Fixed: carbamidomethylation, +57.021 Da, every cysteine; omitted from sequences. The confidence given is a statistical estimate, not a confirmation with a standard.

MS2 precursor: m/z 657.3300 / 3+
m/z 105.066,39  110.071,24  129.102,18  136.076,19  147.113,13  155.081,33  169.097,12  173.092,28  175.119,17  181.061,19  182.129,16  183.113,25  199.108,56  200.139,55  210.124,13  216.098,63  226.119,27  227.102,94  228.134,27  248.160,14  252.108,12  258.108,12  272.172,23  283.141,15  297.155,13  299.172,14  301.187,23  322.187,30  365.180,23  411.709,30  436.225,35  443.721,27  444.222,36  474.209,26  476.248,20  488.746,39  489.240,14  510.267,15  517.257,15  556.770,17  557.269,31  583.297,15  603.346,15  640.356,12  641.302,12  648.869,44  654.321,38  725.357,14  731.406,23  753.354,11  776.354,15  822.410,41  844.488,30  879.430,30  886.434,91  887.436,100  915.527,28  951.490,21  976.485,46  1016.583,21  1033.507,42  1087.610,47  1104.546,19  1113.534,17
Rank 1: SQPSPQAGLAGPGPAGYSTAR (confident, 98%)
Elemental formula: C84H132N26O29; Theoretical neutral mass: 1968.9654 Da; Mass error: +1.4 ppm; Neutral mass: 1968.968 Da; Order not shown by the fragments: S1-Q2, P3-G8, G16-A20
Assigned peaks:
m/z 105.066,39[unknown]  110.071,24[unknown]  129.102,18[unknown]  136.076,19[immonium Y]  147.113,13[unknown]  155.081,33[unknown]  169.097,12[unknown]  173.092,28[unknown]  175.119,17[y1]  181.061,19[unknown]  182.129,16[unknown]  183.113,25[unknown]  199.108,56[unknown]  200.139,55[unknown]  210.124,13[unknown]  216.098,63[b2]  226.119,27[AGP internal]  227.102,94[unknown]  228.134,27[unknown]  248.160,14[unknown]  252.108,12[unknown]  258.108,12[unknown]  272.172,23[unknown]  283.141,15[AGPG internal]  297.155,13[PQA internal]  299.172,14[GLAG internal]  301.187,23[unknown]  322.187,30[unknown]  365.180,23[unknown]  411.709,30[y8++]  436.225,35[unknown]  443.721,27[unknown]  444.222,36[unknown]  474.209,26[unknown]  476.248,20[unknown]  488.746,39[y10++]  489.240,14[unknown]  510.267,15[unknown]  517.257,15[y11++]  556.770,17[unknown]  557.269,31[unknown]  583.297,15[unknown]  603.346,15[unknown]  640.356,12[unknown]  641.302,12[unknown]  648.869,44[unknown]  654.321,38[y6]  725.357,14[y7]  731.406,23[unknown]  753.354,11[b8]  776.354,15[unknown]  822.410,41[y8]  844.488,30[unknown]  879.430,30[y9]  886.434,91[unknown]  887.436,100[unknown]  915.527,28[unknown]  951.490,21[unknown]  976.485,46[y10]  1016.583,21[unknown]  1033.507,42[y11]  1087.610,47[unknown]  1104.546,19[y12]  1113.534,17[unknown]

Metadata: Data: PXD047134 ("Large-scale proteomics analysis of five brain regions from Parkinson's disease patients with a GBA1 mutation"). This sample is of Homo sapiens origin. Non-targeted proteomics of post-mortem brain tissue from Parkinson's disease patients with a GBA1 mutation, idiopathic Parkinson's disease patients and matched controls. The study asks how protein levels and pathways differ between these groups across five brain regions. Recorded for this sample: material: brain tissue; clinical group: idiopathic Parkinson's disease. Digestion of the proteins employed trypsin. Note that the data were acquired on Q Exactive HF with HCD fragmentation.